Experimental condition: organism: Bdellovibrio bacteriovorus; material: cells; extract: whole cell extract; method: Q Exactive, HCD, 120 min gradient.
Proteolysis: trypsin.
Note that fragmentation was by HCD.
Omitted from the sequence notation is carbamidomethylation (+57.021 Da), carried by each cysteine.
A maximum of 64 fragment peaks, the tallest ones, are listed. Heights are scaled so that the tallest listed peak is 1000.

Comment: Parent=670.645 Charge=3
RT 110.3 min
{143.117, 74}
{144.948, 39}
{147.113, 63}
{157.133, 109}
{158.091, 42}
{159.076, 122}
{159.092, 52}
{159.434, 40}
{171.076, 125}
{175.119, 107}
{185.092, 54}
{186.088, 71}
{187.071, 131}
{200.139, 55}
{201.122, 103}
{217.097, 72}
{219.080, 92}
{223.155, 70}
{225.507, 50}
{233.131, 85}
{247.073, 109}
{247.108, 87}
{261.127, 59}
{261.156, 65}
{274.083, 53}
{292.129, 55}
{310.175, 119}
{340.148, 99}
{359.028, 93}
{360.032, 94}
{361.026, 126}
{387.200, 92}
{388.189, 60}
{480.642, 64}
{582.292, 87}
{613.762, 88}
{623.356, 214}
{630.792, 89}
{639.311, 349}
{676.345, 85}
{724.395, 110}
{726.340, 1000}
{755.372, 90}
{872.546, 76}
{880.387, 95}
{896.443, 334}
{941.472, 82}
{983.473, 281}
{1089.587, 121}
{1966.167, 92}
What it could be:
1) M(+15.99)LTQEGGFFSGISGSGQYK	moderate
2) M(+15.99)LTQEGGFFSGLSGSGQYK	very low
Neutral mass: 2008.913 Da
Peaks accounted for (top candidate): 147.11 y1, 158.09 internal-GQ-CO, 159.08 internal-EG-CO, 186.09 internal-GQ, 187.07 internal-EG, 201.12 internal-IS, 233.13 a2, 261.13 b2, 292.13 internal-QY, 310.18 y2, 582.29 y5, 630.79 y12-NH3 2+, 639.31 y6, 726.34 y7, 880.39 b8, 896.44 y9, 983.47 y10